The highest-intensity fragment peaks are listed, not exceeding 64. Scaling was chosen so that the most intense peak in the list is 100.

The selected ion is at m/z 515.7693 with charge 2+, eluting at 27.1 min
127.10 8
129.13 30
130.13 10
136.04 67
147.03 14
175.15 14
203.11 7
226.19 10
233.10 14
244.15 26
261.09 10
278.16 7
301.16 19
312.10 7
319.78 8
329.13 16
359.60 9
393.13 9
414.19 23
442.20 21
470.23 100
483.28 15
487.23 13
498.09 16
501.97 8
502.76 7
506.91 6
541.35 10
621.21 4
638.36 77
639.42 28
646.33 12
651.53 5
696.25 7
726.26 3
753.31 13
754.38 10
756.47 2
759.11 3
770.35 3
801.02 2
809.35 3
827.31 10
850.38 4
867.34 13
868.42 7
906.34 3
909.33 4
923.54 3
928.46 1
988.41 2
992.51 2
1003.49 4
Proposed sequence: YNDPVLGPR [99%]
PTMs: none | Chemical formula: C46H71N13O14 | Calculated monoisotopic mass: 1029.5243 Da | Bonds covered: 7 of 8 | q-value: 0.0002 | Protein's organism: Xenopus laevis
Identified fragments:
m/z 175.15: y1
m/z 261.09: b2-17
m/z 278.16: b2
m/z 312.10: y3-17
m/z 319.78: y6^2+
m/z 329.13: y3
m/z 393.13: b3
m/z 442.20: y4
m/z 506.91: parent-18^2+
m/z 541.35: y5
m/z 621.21: y6-17
m/z 638.36: y6
m/z 639.42: y6 13C
m/z 753.31: y7
m/z 850.38: y8-17
m/z 867.34: y8
m/z 868.42: y8 13C

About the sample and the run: The sample was obtained from Xenopus laevis. Conditions of this sample: material: egg extract; extract: biotinylated H3.3 N-terminal tail peptide pull-down, streptavidin beads. The protease used was trypsin. MS2 spectra: HCD, acquired on Orbitrap Fusion. Low-resolution MS/MS; allow 0.5 m/z on fragment masses.